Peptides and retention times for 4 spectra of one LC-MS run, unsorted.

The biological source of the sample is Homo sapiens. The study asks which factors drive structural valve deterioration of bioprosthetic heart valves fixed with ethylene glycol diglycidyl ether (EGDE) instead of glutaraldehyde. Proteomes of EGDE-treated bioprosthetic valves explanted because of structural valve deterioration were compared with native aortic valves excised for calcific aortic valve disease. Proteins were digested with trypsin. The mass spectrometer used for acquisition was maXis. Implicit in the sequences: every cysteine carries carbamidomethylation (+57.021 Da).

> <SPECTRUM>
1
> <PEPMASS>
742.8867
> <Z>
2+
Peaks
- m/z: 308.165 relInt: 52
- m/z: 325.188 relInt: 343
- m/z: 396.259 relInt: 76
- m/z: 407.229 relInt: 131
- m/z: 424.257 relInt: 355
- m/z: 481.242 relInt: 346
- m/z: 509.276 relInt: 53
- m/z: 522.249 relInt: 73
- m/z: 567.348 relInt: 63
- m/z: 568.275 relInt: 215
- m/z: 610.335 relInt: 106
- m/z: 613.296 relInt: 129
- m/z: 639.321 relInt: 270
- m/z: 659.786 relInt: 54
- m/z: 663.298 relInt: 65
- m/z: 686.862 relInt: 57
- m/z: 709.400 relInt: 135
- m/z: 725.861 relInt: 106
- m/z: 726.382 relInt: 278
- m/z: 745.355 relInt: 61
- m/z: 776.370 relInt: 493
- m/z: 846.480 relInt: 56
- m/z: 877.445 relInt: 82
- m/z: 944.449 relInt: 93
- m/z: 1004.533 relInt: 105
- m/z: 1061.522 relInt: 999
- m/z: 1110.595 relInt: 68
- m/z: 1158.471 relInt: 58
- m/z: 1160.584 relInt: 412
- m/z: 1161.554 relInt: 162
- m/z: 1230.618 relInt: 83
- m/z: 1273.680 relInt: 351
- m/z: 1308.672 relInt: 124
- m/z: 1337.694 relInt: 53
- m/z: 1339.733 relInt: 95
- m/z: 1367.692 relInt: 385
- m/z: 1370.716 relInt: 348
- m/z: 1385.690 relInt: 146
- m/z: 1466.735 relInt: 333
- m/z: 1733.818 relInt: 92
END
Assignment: NPLVWVHASPEHV (99%)
Explained peaks: 481.242 y4+; 568.275 y5+ +S; 639.321 y6+ +A; 776.370 y7+ +H; 1061.522 y9+ +WV; 1160.584 y10+ +V; 1273.680 y11+ +L; 1370.716 y12+ +P; 325.188 b3+ +NPL; 424.257 b4+ +V; 610.335 b5+ +W; 709.400 b6+ +V; 1004.533 b9+ +HAS; 1230.618 b11+ +PE; 1367.692 b12+ +H; 308.165 b3-NH3+; 407.229 b4-NH3+; 396.259 a4+
Elution time: 24.4 minutes

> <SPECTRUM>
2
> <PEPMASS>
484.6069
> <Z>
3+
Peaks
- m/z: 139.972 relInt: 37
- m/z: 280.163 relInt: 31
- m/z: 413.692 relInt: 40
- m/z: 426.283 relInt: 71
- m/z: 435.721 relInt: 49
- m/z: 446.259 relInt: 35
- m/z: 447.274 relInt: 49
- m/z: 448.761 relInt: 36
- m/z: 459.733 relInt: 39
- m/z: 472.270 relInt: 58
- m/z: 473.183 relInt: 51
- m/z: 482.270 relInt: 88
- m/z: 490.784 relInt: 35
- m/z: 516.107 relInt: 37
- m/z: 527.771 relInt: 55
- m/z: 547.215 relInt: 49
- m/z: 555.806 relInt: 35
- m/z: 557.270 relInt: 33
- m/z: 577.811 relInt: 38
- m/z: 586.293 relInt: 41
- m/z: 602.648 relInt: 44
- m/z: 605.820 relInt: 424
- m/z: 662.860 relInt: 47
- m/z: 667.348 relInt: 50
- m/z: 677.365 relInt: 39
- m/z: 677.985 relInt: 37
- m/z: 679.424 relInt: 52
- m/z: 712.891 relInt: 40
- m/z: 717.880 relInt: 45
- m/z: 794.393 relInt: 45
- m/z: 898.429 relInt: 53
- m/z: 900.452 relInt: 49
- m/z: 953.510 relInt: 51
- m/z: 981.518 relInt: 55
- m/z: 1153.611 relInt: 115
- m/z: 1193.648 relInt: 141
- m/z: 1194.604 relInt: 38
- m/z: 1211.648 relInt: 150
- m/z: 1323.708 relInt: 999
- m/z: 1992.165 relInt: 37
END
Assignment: KLGVRPSQGGEAPR (99%)
Explained peaks: 586.293 y6+; 898.429 y9+ +PSQ; 527.771 y10++ +R; 1153.611 y11+ +V; 605.820 y12++ +G; 1323.708 y13+ +L; 490.784 b10++; 482.270 b10-NH3++; 426.283 int. LGVR
Elution time: 7.7 minutes

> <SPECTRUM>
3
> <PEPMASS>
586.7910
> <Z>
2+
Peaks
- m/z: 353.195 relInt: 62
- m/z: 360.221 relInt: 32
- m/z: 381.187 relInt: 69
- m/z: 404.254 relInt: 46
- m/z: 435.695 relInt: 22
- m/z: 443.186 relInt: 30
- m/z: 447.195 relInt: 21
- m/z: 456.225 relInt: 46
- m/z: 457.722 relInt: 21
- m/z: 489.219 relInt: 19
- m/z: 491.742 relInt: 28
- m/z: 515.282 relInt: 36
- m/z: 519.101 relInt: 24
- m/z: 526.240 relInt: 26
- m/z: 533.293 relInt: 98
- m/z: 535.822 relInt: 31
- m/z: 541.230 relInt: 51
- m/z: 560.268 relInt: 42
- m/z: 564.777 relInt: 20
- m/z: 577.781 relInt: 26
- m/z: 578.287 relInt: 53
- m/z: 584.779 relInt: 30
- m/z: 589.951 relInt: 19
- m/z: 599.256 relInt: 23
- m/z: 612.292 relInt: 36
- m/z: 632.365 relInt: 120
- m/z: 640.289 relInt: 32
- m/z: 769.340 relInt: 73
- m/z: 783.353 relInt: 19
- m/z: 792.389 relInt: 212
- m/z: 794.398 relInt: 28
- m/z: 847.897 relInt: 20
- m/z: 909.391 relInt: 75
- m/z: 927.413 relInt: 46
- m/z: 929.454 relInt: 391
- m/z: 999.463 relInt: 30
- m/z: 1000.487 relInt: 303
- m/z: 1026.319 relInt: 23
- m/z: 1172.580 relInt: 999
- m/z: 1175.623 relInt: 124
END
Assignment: TAAHCVETGVK (99%)
Explained peaks: 404.254 y4+; 533.293 y5+ +E; 632.365 y6+ +V; 792.389 y7+ +C; 929.454 y8+ +H; 1000.487 y9+ +A; 381.187 b4+; 640.289 b6+ +CV; 769.340 b7+ +E; 435.695 b8++ +T; 927.413 b9+ +G; 515.282 y5-H2O+; 456.225 y8-H2O++; 491.742 y9-H2O++; 909.391 b9-H2O+; 353.195 a4+; 612.292 a6+; 577.781 p-H2O++; 578.287 p-NH3++; 1172.580 p+
Elution time: 7.2 minutes

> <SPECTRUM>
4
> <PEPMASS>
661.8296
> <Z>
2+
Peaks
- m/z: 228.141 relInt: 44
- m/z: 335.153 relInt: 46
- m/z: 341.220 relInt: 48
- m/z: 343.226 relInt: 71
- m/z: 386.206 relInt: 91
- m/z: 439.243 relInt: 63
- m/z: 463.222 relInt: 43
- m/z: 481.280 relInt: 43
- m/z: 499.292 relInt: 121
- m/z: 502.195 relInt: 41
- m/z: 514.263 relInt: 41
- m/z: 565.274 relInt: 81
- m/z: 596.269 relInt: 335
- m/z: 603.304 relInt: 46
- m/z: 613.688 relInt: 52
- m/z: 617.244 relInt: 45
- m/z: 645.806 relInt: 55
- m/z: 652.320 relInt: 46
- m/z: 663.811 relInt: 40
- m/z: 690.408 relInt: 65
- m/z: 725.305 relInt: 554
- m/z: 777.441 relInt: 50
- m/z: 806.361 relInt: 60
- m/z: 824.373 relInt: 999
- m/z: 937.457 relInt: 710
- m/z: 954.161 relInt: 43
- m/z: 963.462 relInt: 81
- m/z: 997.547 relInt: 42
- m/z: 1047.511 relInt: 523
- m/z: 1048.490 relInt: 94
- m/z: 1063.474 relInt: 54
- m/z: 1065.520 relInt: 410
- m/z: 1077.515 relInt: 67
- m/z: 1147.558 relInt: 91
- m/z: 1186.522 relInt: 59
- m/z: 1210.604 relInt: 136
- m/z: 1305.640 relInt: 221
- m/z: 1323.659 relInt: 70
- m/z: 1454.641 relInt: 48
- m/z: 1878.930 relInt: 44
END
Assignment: SAVQLVENFCR (99%)
Explained peaks: 335.153 y2+ +CR; 596.269 y4+ +NF; 725.305 y5+ +E; 824.373 y6+ +V; 937.457 y7+ +L; 1065.520 y8+ +Q; 386.206 b4+; 499.292 b5+ +L; 806.361 y6-H2O+; 1047.511 y8-H2O+; 1048.490 y8-NH3+; 1147.558 y9-NH3+; 481.280 b5-H2O+; 341.220 int. VQL
Elution time: 26.7 minutes